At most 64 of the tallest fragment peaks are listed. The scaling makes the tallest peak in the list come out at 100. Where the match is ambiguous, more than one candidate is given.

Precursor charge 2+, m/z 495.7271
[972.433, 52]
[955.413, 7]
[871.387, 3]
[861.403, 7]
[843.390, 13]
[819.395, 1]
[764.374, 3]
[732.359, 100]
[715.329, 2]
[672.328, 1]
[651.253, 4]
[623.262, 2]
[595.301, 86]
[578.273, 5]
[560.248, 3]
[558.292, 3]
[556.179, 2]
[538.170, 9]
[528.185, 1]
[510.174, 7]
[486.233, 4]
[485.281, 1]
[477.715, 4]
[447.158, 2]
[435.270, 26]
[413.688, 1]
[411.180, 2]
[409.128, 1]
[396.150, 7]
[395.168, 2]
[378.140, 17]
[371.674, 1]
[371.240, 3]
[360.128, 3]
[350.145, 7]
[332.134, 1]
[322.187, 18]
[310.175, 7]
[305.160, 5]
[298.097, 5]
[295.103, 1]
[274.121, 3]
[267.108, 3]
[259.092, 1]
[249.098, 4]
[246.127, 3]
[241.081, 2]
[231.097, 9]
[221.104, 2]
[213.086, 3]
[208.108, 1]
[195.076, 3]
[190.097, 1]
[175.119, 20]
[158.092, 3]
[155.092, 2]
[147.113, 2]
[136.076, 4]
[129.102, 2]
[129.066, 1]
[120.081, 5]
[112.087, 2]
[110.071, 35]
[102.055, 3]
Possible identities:
1. EEHC[Carbamidomethyl]IFR, 0.99
Theoretical neutral mass: 989.4389 Da
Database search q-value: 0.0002
Assigned peaks:
175.119 y(1)
322.187 y(2)
435.270 y(3)
595.301 y(4)
732.359 y(5)
861.403 y(6)
259.092 b(2)
396.150 b(3)
556.179 b(4)
158.092 y(1)-NH3
305.160 y(2)-NH3
578.273 y(4)-NH3
715.329 y(5)-NH3
843.390 y(6)-H2O
241.081 b(2)-H2O
378.140 b(3)-H2O
538.170 b(4)-H2O
651.253 b(5)-H2O
102.055 a(1)
231.097 a(2)
528.185 a(4)
246.127 int. C[Carbamidomethyl]I-CO
249.098 int. EH-H2O
267.108 int. EH
274.121 int. C[Carbamidomethyl]I
298.097 int. HC[Carbamidomethyl]
411.180 int. HC[Carbamidomethyl]I
110.071 imm H
112.087 imm R-NH3
120.081 imm F

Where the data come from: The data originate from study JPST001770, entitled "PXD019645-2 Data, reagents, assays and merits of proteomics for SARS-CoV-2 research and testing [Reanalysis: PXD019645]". The proteins underwent trypsin digestion. Measurements were performed with Orbitrap Fusion Lumos as the instrument.